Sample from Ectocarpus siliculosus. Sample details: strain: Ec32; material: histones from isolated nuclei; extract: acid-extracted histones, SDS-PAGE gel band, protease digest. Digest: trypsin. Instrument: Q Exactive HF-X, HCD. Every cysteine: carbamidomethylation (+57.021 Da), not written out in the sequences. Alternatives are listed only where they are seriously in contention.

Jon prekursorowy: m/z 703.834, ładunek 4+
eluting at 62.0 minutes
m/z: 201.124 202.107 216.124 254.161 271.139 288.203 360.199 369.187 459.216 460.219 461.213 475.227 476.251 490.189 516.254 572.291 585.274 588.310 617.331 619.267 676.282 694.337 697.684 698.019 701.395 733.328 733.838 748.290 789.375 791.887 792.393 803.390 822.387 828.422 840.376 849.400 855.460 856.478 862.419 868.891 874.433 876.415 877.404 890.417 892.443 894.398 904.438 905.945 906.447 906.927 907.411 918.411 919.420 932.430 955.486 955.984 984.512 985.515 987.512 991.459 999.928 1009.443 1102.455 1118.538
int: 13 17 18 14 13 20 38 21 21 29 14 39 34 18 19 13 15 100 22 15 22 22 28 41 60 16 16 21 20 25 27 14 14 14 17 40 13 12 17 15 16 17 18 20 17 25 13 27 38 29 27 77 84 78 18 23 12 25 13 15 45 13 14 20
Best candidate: YDTVHGKYDGTVEVDGM(+15.99)DLILDGQR
Reliability: probable, 90%
Molecular formula: C120H186N32O44S
Share of listed intensity explained: 20%
Protein: Glyceraldehyde-3-phosphate dehydrogenase (GAP, D7FSU9)
Location: 90-114
Species: Ectocarpus siliculosus
Measured neutral mass: 2811.307 Da
Explained peaks: 360.20 -> y3+; 475.23 -> y4+; 588.31 -> y5+; 701.40 -> y6+; 733.33 -> b13++; 840.38 -> b15++; 868.89 -> b16++; 999.93 -> b18++